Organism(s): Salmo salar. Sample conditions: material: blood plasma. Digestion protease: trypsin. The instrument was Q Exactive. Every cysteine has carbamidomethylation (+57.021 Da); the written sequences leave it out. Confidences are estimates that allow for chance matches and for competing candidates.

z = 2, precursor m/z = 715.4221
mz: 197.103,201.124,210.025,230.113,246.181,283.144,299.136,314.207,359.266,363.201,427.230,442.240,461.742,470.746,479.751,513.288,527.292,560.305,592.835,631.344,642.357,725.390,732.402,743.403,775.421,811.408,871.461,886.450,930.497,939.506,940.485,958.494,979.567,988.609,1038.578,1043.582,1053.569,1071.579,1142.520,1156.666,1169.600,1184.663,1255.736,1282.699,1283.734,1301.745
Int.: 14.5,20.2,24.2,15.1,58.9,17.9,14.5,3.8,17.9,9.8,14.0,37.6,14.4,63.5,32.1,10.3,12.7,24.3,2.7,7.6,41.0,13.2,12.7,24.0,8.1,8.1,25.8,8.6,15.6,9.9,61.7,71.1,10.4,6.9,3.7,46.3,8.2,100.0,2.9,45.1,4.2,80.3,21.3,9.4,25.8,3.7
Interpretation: GRIDTVTQSLLVK (confidence 0.99)
Calculated monoisotopic mass: 1428.8300 Da
Mass error: -0.3 ppm
Matched intensity: 82%
Cleavages seen: 8 of 12
Order not shown by the fragments: G1-D4, T5-V6
Fragment annotation:
1071.579 b10+
1184.663 b11+
958.494 b9+
470.746 b9-H2O++
940.485 b9-H2O+
246.181 y2+
1043.582 a10+
1156.666 a11+
642.357 b6+
442.240 b4+
479.751 b9++
1283.734 b12+
871.461 b8+
743.403 b7+
1255.736 a12+
201.124 int. TV
359.266 y3+
930.497 a9+
230.113 int. TQ
197.103 b2-NH3+
427.230 b8-H2O++
725.390 b7-H2O+
527.292 b10-H2O++
363.201 b7-H2O++
1053.569 b10-H2O+
988.609 y9+
314.207 int. SLL
592.835 b11++